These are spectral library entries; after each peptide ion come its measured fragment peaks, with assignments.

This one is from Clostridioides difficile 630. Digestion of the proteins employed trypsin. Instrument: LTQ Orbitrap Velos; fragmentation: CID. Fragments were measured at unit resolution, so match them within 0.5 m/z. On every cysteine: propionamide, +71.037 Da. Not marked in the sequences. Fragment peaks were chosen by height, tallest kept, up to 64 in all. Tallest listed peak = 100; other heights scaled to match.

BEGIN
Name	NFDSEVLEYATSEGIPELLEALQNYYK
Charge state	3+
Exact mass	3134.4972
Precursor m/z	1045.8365
741.10(100) "y12++"
1480.83(96) "y12"
1655.84(75) "b15"
1656.84(72) "b15 isotope"
1481.86(69) "y12 isotope"
1028.43(64) "y8"
934.46(55) "b8"
1020.33(53) "y18++"
1102.61(49)
1202.72(47)
1166.41(40) "y20++"
1417.84(39)
1029.32(39) "y8 isotope"
1414.43(39)
1101.91(38) "y19++"
945.03(37)
984.81(34) "y17++"
715.33(34) "y5"
899.61(33) "y7"
1222.99(32) "y21++"
1657.85(31)
1589.91(30)
935.73(30)
890.56(30) "y15++"
1482.85(28)
828.46(27) "y6"
873.48(27)
741.95(27)
1168.70(27) "b10"
1495.88(25)
1154.88(25) "b21++"
1172.19(24)
1211.29(23) "b22++"
1590.95(23)
1486.78(22)
587.22(22) "y4"
1097.59(21) "b9"
1638.84(21)
759.34(21)
944.30(21)
1416.83(21)
900.56(20) "y7 isotope"
1201.66(20)
1010.75(20)
1637.86(19) "b15-H2O"
1485.75(19) "b13"
1169.55(18) "b10 isotope"
872.81(18)
1332.42(17) "b24++"
1014.23(17)
1531.89(17)
1418.72(17)
1588.85(17)
917.52(16) "b8-NH3"
1141.81(16) "y9"
1142.61(16)
889.41(16)
987.68(16)
588.47(16)
1011.61(16)
732.59(16)
972.56(15)
788.53(15) "y13-H2O++ or b7-NH3"
1098.62(15) "b9 isotope"
END
Conf.: very strong

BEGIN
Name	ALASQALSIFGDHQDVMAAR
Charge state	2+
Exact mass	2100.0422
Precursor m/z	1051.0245
1558.83(100)
1559.84(95) "y14"
1246.66(83) "y11"
1446.81(57) "y13"
1099.69(48) "y10"
1033.49(45)
1247.66(43) "y11 isotope"
927.49(40) "y8"
1557.86(39)
1032.46(32)
804.35(31)
1359.72(31) "y12"
724.62(27)
1447.87(26) "y13 isotope"
543.25(26)
787.43(24)
942.85(24)
1560.78(24) "y14 isotope"
849.80(23)
715.46(22)
840.70(21)
923.72(20) "y17++"
1411.88(20)
704.42(19)
687.39(19)
943.56(19)
1554.82(18) "b15"
1100.65(17) "y10 isotope"
547.31(17) "y5"
1360.76(17) "y12 isotope"
732.42(16)
805.41(15)
878.43(15)
790.56(14) "y7"
515.37(14)
780.63(13) "y14++"
779.76(13)
632.39(13)
763.42(12)
549.41(12)
958.95(12)
1238.74(11)
1020.86(11)
1028.99(11)
1042.58(11)
928.46(10) "y8 isotope"
589.39(10)
1654.93(10) "b16 isotope"
517.21(10)
1630.98(10) "y15"
841.54(10)
615.37(10)
1460.88(10)
725.53(10)
879.47(10)
871.47(9)
1556.03(9)
689.39(9)
788.46(9)
1008.03(9)
723.93(9) "y13++"
1556.78(9)
1653.95(9) "b16"
705.43(9)
END
Conf.: very strong

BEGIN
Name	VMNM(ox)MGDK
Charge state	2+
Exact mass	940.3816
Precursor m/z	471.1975
711.32(100) "y6"
461.58(49)
453.35(46)
462.34(34)
454.23(29)
203.07(19) "a2"
421.73(15) "y7++"
452.49(15)
712.32(13) "y6 isotope"
842.38(13) "y7"
231.09(12) "b2"
439.34(11)
426.27(11)
155.05(11)
435.24(8)
436.22(8)
448.52(6)
443.31(6)
358.15(5)
450.24(4) "y4"
357.23(4)
597.26(4) "y5"
319.15(4) "y3"
438.48(4)
427.35(4)
444.46(4)
456.46(4)
301.11(4)
342.21(4)
425.29(4)
459.13(3)
440.34(3)
244.12(3) "y2-H2O"
647.39(3)
449.48(3)
447.55(3)
235.10(3)
565.24(3)
339.21(3)
492.22(3) "b4"
226.11(3)
611.40(3)
375.28(3)
430.42(3)
689.42(3)
795.43(3) "b7"
356.14(2)
355.08(2)
853.38(2)
175.17(2)
340.19(2)
407.31(2)
229.12(2)
445.38(2)
345.18(2) "b3"
623.35(2) "b5"
409.28(2)
262.18(2) "y2"
247.21(2)
297.11(2)
411.22(2)
410.24(2)
694.34(2)
437.30(2)
END
Conf.: strong
Competing matches: VMNMM(ox)GDK, very weak

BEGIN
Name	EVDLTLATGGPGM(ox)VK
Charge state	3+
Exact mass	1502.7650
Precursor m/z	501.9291
489.99(100)
493.40(50)
515.39(28) "y11-H2O++"
484.15(18)
521.49(15)
492.51(13)
479.39(11) "b10++"
524.41(11) "y11++"
439.25(11) "b4-H2O"
629.51(10)
441.82(10) "b9-H2O++"
636.90(9)
464.92(8) "y10-H2O++"
483.28(8)
661.36(8) "y7"
470.10(8)
547.25(8)
485.04(7)
604.32(6) "y6"
417.27(6)
470.91(6)
422.46(6)
540.30(6)
474.15(6)
490.82(5)
408.37(5)
443.35(5)
381.64(5)
522.40(5)
583.07(4)
411.18(4)
640.55(4)
469.08(4)
274.23(4)
760.40(4)
458.39(4)
638.23(4)
495.46(4)
742.48(4) "b7"
567.37(4)
473.20(4)
874.50(4)
466.08(4)
399.37(4)
669.17(3)
565.20(3)
331.30(3)
775.45(3)
571.53(3)
480.41(3)
459.37(3)
420.12(3)
461.25(3)
671.21(3)
481.04(3)
566.32(3)
621.03(3)
445.16(3)
530.96(2)
746.41(2)
578.68(2)
620.28(2)
451.21(2)
427.19(2)
END
Conf.: very strong

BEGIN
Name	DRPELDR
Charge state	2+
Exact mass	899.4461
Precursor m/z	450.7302
393.34(100) "y6++"
441.93(28) "precursor-H2O++"
441.10(18)
629.38(17) "y5"
726.43(17) "b6"
432.19(11)
433.17(11)
175.08(9) "y1"
255.11(7) "b2-NH3"
611.36(6)
438.58(6)
272.16(5)
727.40(5) "b6 isotope"
434.09(5)
403.28(5) "y3"
384.46(4)
630.36(4) "y5 isotope"
498.30(4) "b4"
655.39(3)
773.48(3)
671.36(3)
419.97(3)
315.30(3) "y5++"
406.32(3)
428.55(3)
612.36(3)
663.32(3)
404.29(2)
400.48(2)
442.83(2)
237.14(2)
422.10(2)
405.31(2)
654.46(2)
407.28(2)
414.10(2)
415.10(2)
418.40(2)
245.11(2)
420.98(2)
436.46(2)
394.30(2)
363.63(2)
435.75(2)
423.19(2)
672.40(2)
368.37(1)
625.43(1)
273.11(1)
656.36(1)
158.06(1)
429.86(1)
388.35(1)
439.42(1)
427.54(1)
201.10(1)
435.06(1)
744.52(1)
229.15(1)
686.42(1)
753.45(1)
390.27(1)
389.27(1)
557.49(1)
END
Conf.: strong